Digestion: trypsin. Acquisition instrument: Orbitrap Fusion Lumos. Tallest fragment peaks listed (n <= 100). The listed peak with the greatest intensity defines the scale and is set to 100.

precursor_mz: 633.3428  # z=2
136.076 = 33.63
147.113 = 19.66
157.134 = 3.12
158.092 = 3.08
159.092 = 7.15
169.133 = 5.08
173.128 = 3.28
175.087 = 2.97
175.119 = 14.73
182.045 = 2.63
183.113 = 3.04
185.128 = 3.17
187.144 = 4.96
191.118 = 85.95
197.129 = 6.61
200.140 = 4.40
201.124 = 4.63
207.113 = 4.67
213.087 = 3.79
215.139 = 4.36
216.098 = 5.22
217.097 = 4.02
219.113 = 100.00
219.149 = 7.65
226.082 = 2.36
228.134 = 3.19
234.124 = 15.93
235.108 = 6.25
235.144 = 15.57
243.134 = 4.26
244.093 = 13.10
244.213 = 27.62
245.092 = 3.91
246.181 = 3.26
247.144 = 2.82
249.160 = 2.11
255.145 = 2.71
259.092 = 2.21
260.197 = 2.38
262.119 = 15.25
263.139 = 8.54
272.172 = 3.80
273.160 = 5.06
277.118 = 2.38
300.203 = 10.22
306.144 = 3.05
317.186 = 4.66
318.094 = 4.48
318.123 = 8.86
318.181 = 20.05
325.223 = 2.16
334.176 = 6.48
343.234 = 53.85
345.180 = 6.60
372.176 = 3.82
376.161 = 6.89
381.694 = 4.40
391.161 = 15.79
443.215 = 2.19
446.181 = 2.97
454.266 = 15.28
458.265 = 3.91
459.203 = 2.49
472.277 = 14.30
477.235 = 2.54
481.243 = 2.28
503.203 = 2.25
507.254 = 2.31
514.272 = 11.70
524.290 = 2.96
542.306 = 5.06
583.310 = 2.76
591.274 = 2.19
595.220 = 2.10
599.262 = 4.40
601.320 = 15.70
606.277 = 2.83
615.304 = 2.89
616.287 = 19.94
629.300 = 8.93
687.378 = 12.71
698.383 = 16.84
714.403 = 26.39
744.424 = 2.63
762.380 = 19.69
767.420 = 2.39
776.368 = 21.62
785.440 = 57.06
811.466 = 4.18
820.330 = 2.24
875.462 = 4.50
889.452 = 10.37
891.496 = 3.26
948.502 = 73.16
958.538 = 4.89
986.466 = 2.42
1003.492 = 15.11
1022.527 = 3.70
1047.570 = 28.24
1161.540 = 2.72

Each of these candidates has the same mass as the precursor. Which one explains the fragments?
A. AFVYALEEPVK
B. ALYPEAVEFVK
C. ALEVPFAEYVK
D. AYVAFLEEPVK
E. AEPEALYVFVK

Selected: A, AFVYALEEPVK. In terms of matched b and y ions, the counts are 13 for A, 3 for B, 3 for C, 8 for D and 2 for E.

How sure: almost certain, 99%
Peak labels:
| m/z | ion |
|---|---|
| 136.08 | immonium Y |
| 147.11 | y1 |
| 157.13 | internal AL-CO |
| 169.13 | internal PV-CO |
| 185.13 | internal AL |
| 191.12 | a2 |
| 197.13 | internal PV |
| 207.11 | internal YA-CO |
| 215.14 | internal LE-CO |
| 219.11 | b2 |
| 219.15 | internal FV-CO |
| 235.11 | internal YA |
| 235.14 | internal VY-CO |
| 243.13 | internal LE |
| 246.18 | y2 |
| 247.14 | internal FV |
| 259.09 | internal EE |
| 263.14 | internal VY |
| 318.18 | b3 |
| 325.22 | y3-H2O |
| 334.18 | internal VYA |
| 343.23 | y3 |
| 372.18 | internal LEE |
| 443.22 | internal ALEE |
| 454.27 | y4-H2O |
| 472.28 | y4 |
| 477.24 | internal YALE |
| 481.24 | b4 |
| 524.29 | y9++ |
| 583.31 | y5-H2O |
| 601.32 | y5 |
| 714.40 | y6 |
| 785.44 | y7 |
| 948.50 | y8 |
| 1047.57 | y9 |